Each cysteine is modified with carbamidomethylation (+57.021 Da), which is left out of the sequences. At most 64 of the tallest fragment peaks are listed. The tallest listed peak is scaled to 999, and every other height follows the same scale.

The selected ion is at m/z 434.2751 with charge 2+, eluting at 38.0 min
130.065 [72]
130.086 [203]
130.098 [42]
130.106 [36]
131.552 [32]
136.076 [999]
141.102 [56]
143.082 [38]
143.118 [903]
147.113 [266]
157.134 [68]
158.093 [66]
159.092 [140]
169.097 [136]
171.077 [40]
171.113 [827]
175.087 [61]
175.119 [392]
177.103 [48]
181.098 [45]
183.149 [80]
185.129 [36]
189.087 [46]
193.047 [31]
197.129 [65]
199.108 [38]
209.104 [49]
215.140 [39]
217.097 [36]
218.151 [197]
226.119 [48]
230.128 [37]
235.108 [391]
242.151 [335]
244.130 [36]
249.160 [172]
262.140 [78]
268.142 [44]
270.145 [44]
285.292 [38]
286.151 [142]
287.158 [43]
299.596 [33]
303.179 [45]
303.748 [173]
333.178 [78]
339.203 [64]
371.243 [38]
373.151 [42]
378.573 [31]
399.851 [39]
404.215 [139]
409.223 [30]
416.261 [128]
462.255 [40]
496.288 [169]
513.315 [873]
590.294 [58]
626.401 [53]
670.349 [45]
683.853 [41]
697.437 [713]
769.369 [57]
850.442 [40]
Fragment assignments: a2 (143.12); internal AL-CO (157.13); y1-NH3 (158.09); b2 (171.11); y1 (175.12); internal AL (185.13); b3 (242.15); y2-NH3 (286.15); y2 (303.18); internal PLQ (339.20); y3 (416.26); y4-NH3 (496.29); y4 (513.32); y5 (626.40); y6 (697.44)
Top hit: AVALPLQR (prob. 99%)
Elemental formula: C39H70N12O10
Precursor error: +2.1 ppm
Share of listed intensity explained: 51%
Bonds covered: 6 of 7
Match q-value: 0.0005
Protein: Integrin alpha-6 (ITGA6, A0A9L0SUH9)
Protein positions: 69-76
Taxon: Equus caballus
Order taken from the database: A1-V2

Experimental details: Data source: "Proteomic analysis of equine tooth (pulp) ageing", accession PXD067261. Species: Equus caballus. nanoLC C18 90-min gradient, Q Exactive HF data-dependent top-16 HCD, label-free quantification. Conditions of this sample: material: dental pulp of cheek tooth; extract: guanidine hydrochloride extract. The protease used was trypsin. The measurements were made on Q Exactive HF.